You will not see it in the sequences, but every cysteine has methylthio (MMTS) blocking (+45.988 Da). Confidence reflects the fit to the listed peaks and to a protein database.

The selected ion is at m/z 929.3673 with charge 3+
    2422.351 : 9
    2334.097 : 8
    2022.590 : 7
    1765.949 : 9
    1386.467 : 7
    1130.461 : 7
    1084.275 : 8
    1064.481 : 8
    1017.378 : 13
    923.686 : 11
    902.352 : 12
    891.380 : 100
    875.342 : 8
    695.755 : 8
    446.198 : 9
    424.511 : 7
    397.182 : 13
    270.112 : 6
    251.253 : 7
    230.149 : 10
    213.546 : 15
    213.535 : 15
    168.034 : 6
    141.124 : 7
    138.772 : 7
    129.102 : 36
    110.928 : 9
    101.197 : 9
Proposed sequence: [Formyl]-RPDGEGCIDENECQTKPGICENGR
Certainty: 0.35
Ions assigned:
mz,ion
230.149,TK internal
397.182,b3
446.198,y8++
891.380,y8
902.352,b8
923.686,precursor-NH3+++
1017.378,b9

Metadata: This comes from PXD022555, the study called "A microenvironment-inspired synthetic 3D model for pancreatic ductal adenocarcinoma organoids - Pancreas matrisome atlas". The specimen is from Mus musculus. The sample: strain: C57BL/6; material: pancreas; health: normal; extract: extracellular matrix proteins. The protease here was trypsin. The experiment used Q Exactive HF-X as its mass spectrometer.